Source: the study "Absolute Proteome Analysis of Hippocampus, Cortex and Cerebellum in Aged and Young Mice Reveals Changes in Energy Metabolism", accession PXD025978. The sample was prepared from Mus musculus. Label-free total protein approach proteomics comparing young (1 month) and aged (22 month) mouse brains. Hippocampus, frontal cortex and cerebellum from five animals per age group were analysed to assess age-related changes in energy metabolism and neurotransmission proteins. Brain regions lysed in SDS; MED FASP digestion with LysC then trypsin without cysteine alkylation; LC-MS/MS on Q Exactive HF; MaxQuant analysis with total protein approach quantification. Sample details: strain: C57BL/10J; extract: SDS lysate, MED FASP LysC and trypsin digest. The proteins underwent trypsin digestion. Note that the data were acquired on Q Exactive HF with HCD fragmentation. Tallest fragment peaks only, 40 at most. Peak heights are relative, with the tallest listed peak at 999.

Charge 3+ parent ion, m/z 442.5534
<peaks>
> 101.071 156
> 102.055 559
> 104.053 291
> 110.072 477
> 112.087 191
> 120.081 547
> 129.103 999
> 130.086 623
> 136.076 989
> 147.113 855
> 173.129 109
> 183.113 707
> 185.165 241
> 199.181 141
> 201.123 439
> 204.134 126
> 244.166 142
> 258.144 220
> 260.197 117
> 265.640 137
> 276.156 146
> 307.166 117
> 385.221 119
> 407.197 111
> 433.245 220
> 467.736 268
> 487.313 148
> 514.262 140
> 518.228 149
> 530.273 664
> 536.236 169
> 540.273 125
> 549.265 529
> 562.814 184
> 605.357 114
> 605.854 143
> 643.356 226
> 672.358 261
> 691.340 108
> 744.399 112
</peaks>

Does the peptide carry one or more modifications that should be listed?
No reportable modification.

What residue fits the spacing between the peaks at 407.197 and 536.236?
The difference is 129.039, which corresponds to glutamate (E), residue mass 129.043.

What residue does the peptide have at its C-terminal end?
Lysine, K.

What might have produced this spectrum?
{"EVYRLEEMEK": "99%"}

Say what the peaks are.
102.055 (a1) | 104.053 (imm M) | 112.087 (imm R-NH3) | 129.103 (y1-H2O) | 130.086 (y1-NH3) | 136.076 (imm Y) | 147.113 (y1) | 201.123 (a2) | 258.144 (y2-H2O) | 265.640 (b4-H2O^2) | 276.156 (y2) | 407.197 (y3) | 467.736 (y7^2) | 518.228 (y4-H2O) | 530.273 (b4-H2O) | 536.236 (y4) | 549.265 (y8^2) | 643.356 (b5-H2O)

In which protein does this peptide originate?
Cap-specific mRNA (nucleoside-2'-O-)-methyltransferase 1 (Cmtr1, Q9DBC3), residues 704 to 713.